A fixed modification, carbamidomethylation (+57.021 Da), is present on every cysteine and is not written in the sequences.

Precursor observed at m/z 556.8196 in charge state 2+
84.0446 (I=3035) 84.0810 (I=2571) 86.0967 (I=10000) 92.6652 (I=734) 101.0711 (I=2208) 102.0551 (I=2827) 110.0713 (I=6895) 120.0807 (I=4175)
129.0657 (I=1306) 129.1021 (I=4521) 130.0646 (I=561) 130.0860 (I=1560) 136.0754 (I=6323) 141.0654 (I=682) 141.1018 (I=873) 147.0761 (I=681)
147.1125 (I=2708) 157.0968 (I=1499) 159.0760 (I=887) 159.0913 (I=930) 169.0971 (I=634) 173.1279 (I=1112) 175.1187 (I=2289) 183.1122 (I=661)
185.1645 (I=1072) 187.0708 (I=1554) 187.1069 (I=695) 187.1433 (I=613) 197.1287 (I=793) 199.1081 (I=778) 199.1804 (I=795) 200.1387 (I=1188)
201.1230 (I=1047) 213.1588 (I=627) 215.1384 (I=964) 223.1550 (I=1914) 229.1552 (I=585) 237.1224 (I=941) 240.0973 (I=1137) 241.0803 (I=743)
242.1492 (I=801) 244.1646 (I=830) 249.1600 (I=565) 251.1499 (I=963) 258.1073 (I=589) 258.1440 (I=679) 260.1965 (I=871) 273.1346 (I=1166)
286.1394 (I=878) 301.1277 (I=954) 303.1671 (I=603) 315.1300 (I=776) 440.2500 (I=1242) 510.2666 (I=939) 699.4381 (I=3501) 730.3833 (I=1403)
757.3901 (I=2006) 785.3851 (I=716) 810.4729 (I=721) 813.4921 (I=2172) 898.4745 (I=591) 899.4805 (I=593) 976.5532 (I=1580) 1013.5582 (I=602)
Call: VGEQPTLQLK
Chance of being right: 0.99
Alternative assignments: none found
Mass error: +0.8 ppm; Intensity explained: 40%; Cleavages seen: 6 of 9; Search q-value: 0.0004; Source protein: Interleukin-36 gamma (IL36G, Q9NZH8); Position in protein: 91-100; Organism: Homo sapiens; Observed mass: 1111.625 Da; Residues the ladder does not order: P5-Q8
Fragment ions:
84.0446 immonium E-H2O
84.0810 immonium K-NH3
86.0967 immonium L/I
101.0711 immonium Q
102.0551 immonium E
129.1021 a2
130.0860 y1-NH3
147.1125 y1
157.0968 b2
258.1440 a3
260.1965 y2
286.1394 b3
315.1300 internal-GEQ
440.2500 internal-QPTL
699.4381 y6
810.4729 y7-NH3
1013.5582 y9

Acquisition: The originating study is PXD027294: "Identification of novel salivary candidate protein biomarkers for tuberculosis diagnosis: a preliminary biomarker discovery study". The sample is from Homo sapiens. Experimental condition: material: saliva. Proteolysis was carried out with trypsin. Precursors were fragmented using HCD; instrument: Q Exactive.